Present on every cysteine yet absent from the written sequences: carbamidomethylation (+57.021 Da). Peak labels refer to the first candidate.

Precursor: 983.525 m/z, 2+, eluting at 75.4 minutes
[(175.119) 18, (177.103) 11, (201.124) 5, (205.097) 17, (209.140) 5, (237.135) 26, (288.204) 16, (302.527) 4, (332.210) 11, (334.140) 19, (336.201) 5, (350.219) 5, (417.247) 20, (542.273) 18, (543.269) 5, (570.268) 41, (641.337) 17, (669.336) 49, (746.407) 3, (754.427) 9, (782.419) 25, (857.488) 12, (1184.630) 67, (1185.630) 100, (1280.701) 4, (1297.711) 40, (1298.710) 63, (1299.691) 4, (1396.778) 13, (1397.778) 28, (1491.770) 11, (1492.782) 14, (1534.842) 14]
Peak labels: 175.119 is y1, 177.103 is a2, 201.124 is int. VT, 205.097 is b2, 209.140 is int. VH-28, 237.135 is int. VH, 288.204 is y2, 334.140 is b3, 336.201 is int. VHV, 350.219 is int. HVL, 417.247 is y3, 542.273 is a5, 570.268 is b5, 641.337 is a6, 669.336 is b6, 746.407 is y6, 754.427 is a7, 782.419 is b7, 1184.630 is y10, 1297.711 is y11, 1298.710 is y11 iso1, 1396.778 is y12
Top hit: GFEVHVLPQNVTIDEIR, high, 99%
PTMs: none | Chemical formula: C88H140N24O27 | Theoretical neutral mass: 1965.0320 Da | Explained intensity: 70% | Bonds covered: 9 of 16 | Observed mass: 1965.035 Da

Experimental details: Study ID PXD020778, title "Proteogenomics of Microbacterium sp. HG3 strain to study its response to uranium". The sample is from Microbacterium sp. The study examines the proteome of Microbacterium sp. HG3 exposed to 10 µM uranyl nitrate compared with unexposed control cultures. Samples were taken 30 min, 4 h and 24 h after exposure, and spectra were searched against a protein database derived from the strain's complete genome. Conditions of this sample: strain: HG3. Enzymatic digestion was performed using trypsin. The mass spectrometer was Q Exactive HF.